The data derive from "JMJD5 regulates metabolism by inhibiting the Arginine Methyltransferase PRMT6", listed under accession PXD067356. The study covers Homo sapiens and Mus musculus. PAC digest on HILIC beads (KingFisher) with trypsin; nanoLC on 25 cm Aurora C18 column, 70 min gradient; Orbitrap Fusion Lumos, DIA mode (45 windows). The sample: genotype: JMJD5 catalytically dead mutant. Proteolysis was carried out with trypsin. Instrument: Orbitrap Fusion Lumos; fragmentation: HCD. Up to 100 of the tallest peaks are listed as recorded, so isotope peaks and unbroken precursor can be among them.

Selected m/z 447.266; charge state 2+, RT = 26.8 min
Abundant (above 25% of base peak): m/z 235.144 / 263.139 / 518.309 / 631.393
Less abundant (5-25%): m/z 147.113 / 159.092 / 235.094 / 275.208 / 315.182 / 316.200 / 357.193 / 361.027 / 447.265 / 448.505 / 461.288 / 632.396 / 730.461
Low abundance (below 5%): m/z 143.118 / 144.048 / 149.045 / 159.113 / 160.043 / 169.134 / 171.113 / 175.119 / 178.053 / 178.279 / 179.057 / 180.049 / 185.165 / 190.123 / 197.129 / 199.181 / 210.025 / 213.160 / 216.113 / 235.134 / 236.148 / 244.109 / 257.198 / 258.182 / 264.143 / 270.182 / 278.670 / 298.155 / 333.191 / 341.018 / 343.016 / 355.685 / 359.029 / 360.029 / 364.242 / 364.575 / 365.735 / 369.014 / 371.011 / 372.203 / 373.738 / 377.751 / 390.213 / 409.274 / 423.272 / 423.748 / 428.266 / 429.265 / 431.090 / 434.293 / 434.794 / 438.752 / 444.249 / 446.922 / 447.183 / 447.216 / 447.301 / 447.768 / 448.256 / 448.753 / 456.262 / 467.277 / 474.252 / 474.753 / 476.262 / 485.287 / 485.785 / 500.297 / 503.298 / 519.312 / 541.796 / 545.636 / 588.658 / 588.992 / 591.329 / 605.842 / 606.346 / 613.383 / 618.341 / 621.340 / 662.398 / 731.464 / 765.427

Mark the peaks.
{"147.113": "y1+", "275.208": "y2+", "461.288": "y3+", "518.309": "y4+", "631.393": "y5+", "316.200": "y5++", "730.461": "y6+", "365.735": "y6++", "263.139": "b2+", "257.198": "y2-H2O+", "258.182": "y2-NH3+", "500.297": "y4-H2O+", "235.144": "a2+", "438.752": "prec-NH3++", "447.265": "prec++", "143.118": "IG-CO internal", "171.113": "IG internal", "185.165": "VI-CO internal", "213.160": "VI internal", "216.113": "GW-CO internal", "244.109": "GW internal", "270.182": "VIG internal", "315.182": "WK internal", "357.193": "IGW internal", "372.203": "GWK internal", "456.262": "VIGW internal", "485.287": "IGWK internal", "159.092": "imm W", "236.148": "a2+ iso1", "264.143": "b2+ iso1", "447.768": "prec++ iso1", "519.312": "y4+ iso1", "632.396": "y5+ iso1", "731.464": "y6+ iso1"}

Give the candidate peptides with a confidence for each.
  YVIGWKK, 99%